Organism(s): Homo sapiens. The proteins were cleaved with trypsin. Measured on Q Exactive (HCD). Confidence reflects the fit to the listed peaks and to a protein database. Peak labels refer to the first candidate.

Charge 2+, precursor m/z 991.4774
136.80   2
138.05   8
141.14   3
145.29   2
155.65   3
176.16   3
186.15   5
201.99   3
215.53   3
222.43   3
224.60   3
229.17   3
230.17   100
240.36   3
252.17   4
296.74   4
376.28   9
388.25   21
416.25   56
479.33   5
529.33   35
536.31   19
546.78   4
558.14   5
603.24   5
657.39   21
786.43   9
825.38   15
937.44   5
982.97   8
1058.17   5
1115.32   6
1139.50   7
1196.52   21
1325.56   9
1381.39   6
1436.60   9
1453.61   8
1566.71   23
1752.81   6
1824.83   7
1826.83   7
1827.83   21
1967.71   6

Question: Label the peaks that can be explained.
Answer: 230.17 (whole tag), 376.28 (y(1)), 388.25 (a(1)), 416.25 (b(1)), 529.33 (b(2)), 536.31 (y(2)), 657.39 (b(3)), 786.43 (b(4)), 825.38 (y(4)), 982.97 (parent-NH3^2), 1139.50 (y(7)), 1196.52 (y(8)), 1325.56 (y(9)), 1436.60 (y(10)-NH3), 1453.61 (y(10)), 1566.71 (y(11))

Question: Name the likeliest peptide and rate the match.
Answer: [TMT6plex]-WLQEGGQEC[Carbamidomethyl]EC[Carbamidomethyl]K[TMT6plex]
Confidence in the match: near certain, 99%

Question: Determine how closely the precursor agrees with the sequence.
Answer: From the calculated m/z, 991.4792, an error of -1.9 ppm follows.

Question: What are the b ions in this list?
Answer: b1, b2, b3 and b4.

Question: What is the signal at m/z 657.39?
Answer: m/z 657.39 is identified as b(3), representing the first 3 residues (WLQ), charge 1+.